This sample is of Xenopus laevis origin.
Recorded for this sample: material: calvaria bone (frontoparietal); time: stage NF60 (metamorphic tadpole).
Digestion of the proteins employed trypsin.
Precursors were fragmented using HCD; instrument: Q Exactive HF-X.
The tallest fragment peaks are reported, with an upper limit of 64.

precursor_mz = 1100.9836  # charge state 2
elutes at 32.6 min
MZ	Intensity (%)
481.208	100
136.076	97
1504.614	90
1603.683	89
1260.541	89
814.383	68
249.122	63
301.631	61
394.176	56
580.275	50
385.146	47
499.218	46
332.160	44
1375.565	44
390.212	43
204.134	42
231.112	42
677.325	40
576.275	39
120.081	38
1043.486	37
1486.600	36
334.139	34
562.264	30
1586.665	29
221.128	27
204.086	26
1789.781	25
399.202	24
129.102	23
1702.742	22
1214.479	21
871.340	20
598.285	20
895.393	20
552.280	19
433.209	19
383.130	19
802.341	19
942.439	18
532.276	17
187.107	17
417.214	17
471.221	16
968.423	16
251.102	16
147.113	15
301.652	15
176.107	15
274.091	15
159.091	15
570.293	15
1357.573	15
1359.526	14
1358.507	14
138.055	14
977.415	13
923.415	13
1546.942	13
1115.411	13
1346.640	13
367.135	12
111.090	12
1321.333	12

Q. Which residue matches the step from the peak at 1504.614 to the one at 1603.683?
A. Taking the difference yields 99.069, in agreement with valine (V), residue mass 99.068.

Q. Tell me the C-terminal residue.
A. K, lysine.

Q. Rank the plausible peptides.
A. FTYSVVEDGC[+57.0215]TQHTGEWGK (almost certain, 99%)

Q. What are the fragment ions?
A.
120.08: immonium F
129.10: y1-H2O
136.08: immonium Y
147.11: y1
159.09: immonium W
187.11: y2-NH3
204.13: y2
221.13: a2
231.11: b2-H2O
249.12: b2
251.10: internal YS
390.21: y3
394.18: b3-H2O
471.22: a4
481.21: b4-H2O
499.22: b4
570.29: a5
576.28: y5
580.28: b5-H2O
598.29: b5
677.33: y6
802.34: y14²⁺
814.38: y7
895.39: y16²⁺
923.42: b8-H2O
942.44: y8
1043.49: y9
1260.54: y11
1375.57: y12
1486.60: y13-H2O
1504.61: y13
1586.67: y14-NH3
1603.68: y14
1702.74: y15
1789.78: y16

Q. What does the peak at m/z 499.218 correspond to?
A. At m/z 499.218: b4, corresponding to the first 4 residues (FTYS), charge 1+.

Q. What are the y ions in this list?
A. y1, y2, y3, y5, y6, y7, y8, y9, y11, y12, y13, y14, y15 and y16.